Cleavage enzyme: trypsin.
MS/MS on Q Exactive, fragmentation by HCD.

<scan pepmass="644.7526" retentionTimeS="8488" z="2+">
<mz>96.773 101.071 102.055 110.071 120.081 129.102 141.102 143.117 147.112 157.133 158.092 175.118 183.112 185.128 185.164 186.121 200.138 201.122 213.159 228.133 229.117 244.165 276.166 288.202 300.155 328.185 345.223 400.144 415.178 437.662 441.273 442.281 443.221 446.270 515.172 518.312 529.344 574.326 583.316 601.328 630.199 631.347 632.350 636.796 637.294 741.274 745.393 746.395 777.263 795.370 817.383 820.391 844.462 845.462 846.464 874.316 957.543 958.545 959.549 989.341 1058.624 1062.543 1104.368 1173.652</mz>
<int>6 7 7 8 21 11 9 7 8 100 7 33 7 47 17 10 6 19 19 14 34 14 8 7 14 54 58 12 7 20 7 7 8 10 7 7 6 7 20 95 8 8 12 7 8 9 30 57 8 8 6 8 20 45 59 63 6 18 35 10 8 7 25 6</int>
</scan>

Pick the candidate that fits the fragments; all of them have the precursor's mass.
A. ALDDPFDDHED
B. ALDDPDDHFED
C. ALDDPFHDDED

A: ALDDPFDDHED. Per candidate, the matched b and y ions number 11 for A, 8 for B and 9 for C.

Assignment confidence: 99%
Assigned peaks: imm(E) at 102.055, imm(H) at 110.071, imm(F) at 120.081, a2 at 157.133, b2 at 185.128, b3 at 300.155, y3 at 400.144, b4 at 415.178, y7 2+ at 437.662, y4 at 515.172, y5 at 630.199, y6 at 777.263, y7 at 874.316, y8 at 989.341, y9 at 1104.368